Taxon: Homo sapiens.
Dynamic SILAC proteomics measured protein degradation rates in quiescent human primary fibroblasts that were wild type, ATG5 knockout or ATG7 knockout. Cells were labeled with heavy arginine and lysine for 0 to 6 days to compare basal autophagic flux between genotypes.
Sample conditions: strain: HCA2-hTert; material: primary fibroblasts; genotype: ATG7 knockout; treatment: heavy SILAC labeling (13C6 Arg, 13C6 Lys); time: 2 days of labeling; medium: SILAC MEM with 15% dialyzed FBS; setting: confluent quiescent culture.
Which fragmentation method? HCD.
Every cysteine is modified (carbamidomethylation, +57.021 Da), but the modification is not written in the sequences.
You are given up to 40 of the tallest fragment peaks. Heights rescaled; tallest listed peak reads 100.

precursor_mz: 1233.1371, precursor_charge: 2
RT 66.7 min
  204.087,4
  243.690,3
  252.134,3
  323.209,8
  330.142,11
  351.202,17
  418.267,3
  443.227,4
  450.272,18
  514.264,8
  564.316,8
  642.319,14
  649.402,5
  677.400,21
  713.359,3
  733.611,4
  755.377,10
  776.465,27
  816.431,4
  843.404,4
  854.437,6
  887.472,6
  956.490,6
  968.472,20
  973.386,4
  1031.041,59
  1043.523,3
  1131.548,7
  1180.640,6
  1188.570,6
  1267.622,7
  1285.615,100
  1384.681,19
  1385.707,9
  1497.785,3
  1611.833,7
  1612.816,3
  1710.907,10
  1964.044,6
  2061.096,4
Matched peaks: y3 (330.14); y4 (443.23); y5 (514.26); y7 (642.32); y8 (713.36); y12 (1131.55); y13 (1188.57); y14 (1285.62); y15 (1384.68); y17 (1611.83); y18 (1710.91); y21 (1964.04); y22 (2061.10); y22(2+) (1031.04); b8 (755.38); b9 (854.44); b10 (968.47); b12 (1180.64); b15 (1497.79); y14-H2O (1267.62); int PPG (252.13); int PPGV (351.20); int PPGVV (450.27); int PPGVVN (564.32)
Matches:
1. EAGFPPGVVNIVPGYGPTAGAAISSH	confident
Modifications: none; Chemical formula: C112H169N29O34; Calculated mass: 2464.2387 Da; Cleavages seen: 15 of 25; Precursor neutral mass: 2464.260 Da